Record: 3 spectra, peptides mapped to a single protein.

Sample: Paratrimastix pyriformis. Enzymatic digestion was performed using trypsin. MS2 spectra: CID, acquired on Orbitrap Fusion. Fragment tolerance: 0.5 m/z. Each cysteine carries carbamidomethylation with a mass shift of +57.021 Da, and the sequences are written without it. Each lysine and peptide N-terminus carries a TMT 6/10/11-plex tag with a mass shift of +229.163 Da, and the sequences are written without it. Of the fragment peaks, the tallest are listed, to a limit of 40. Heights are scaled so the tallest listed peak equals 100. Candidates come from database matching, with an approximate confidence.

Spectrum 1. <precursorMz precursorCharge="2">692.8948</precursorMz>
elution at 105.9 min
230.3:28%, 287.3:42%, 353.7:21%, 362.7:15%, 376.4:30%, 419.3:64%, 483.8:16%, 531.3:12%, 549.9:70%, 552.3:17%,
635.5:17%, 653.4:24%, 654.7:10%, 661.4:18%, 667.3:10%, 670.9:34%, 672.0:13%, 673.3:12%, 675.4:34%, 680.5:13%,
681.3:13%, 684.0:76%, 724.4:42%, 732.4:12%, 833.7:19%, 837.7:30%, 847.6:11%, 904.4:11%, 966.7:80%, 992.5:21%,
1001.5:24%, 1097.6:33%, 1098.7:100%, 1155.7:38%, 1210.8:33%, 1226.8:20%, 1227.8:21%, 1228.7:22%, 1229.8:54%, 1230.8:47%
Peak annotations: 419.3 -> y(3) +MLR, 661.4 -> y(5) +LE, 732.4 -> y(6) +A, 833.7 -> y(7) +T, 904.4 -> y(8) +A, 1001.5 -> y(9) +P, 1098.7 -> y(10) +P, 549.9 -> y(10)^2, 287.3 -> b(1) +G, 552.3 -> b(4) +PPA, 653.4 -> b(5) +T, 724.4 -> b(6) +A, 837.7 -> b(7) +L, 966.7 -> b(8) +E, 1097.6 -> b(9) +M, 1210.8 -> b(10) +L, 531.3 -> y(4)-NH3, 635.5 -> b(5)-H2O, 684.0 -> precursor-H2O^2
Proposed sequence: GPPATALEMLR
Probability correct: 99%

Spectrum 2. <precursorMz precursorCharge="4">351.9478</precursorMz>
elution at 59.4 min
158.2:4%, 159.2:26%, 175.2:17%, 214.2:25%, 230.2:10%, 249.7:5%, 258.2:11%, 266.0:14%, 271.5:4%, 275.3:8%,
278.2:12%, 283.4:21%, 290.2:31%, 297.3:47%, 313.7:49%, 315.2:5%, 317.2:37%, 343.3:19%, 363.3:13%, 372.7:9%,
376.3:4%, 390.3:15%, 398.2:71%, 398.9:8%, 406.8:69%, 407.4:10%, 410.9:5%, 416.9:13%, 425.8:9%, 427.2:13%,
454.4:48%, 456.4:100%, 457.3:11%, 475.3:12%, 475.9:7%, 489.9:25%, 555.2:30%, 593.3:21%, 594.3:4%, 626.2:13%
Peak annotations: 175.2 -> y(1) +R, 290.2 -> y(2) +D, 427.2 -> y(3) +H, 214.2 -> y(3)^2, 249.7 -> y(4)^2 +A, 555.2 -> y(5) +G, 278.2 -> y(5)^2, 626.2 -> y(6) +A, 313.7 -> y(6)^2, 406.8 -> y(7)^2 +W, 271.5 -> y(7)^3, 475.3 -> y(8)^2 +H, 317.2 -> y(8)^3, 343.3 -> b(1) +L, 456.4 -> b(2) +L, 593.3 -> b(3) +H, 297.3 -> b(3)^2, 390.3 -> b(4)^2 +W, 425.8 -> b(5)^2 +A, 454.4 -> b(6)^2 +G, 489.9 -> b(7)^2 +A, 158.2 -> y(1)-NH3, 416.9 -> b(5)-H2O^2, 315.2 -> a(1), 159.2 -> imm. W, 457.3 -> b(2)+i, 594.3 -> b(3)+i
Proposed sequence: LLHWAGAHDR
Probability correct: 99%

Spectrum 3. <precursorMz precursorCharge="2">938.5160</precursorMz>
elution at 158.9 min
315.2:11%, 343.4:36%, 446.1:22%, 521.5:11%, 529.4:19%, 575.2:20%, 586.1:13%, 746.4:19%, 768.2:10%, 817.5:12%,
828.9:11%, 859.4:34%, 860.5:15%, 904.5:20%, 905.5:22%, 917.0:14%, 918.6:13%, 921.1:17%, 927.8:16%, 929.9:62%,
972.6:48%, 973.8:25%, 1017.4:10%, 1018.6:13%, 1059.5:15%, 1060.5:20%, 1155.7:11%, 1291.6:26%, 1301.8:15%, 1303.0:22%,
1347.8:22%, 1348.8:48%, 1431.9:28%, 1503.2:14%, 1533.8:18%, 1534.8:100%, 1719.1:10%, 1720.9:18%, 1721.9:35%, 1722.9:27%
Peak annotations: 575.2 -> y(5), 817.5 -> y(7) +LE, 904.5 -> y(8) +S, 1347.8 -> y(12), 1533.8 -> y(13) +W, 343.4 -> b(1) +L, 529.4 -> b(2) +W, 746.4 -> b(4) +GC, 859.4 -> b(5) +L, 972.6 -> b(6) +L, 1059.5 -> b(7) +S, 1301.8 -> b(9) +LE, 315.2 -> a(1), 929.9 -> precursor-H2O^2, 860.5 -> b(5)+i, 973.8 -> b(6)+i
Proposed sequence: LWGCLLSLEEATVR
Probability correct: 99%

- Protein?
  tRNA-splicing endonuclease positive effector (PAPYR_10549, A0ABQ8U5S2).